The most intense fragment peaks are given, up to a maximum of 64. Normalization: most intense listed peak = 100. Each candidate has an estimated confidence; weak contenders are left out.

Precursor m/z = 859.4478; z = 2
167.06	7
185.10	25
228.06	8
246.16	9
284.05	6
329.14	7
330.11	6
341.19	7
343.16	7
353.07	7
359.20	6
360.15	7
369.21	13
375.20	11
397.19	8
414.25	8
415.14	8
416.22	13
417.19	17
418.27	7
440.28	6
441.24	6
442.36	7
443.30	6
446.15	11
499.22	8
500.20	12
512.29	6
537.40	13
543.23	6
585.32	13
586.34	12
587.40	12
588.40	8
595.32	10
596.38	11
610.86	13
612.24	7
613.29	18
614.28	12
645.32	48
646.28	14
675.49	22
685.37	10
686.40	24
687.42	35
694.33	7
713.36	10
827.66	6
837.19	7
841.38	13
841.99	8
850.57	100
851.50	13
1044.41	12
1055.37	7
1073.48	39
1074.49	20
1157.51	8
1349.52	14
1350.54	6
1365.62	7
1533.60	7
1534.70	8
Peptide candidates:
  R[Label:13C(6)15N(4)]GEAHLAVNDFELAR[Label:13C(6)15N(4)] - very strong, 99%
Ions assigned:
167.06  y1-H2O
185.10  y1
353.07  b3
369.21  y3
537.40  b10^2
543.23  b5-H2O
610.86  b11^2
645.32  y5
675.49  b12^2
850.57  prec-H2O^2
1044.41  y9
1055.37  b10-H2O
1073.48  b10
1074.49  b10 M+1
1157.51  y10
1349.52  b12
1350.54  b12 M+1
1365.62  y12
1534.70  y14-NH3

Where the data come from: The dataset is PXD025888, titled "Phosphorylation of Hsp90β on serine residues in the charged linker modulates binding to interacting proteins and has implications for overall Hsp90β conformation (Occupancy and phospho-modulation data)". The sample was taken from Homo sapiens. Spectra from Orbitrap Fusion. Fragment m/z values are accurate only to about 0.5.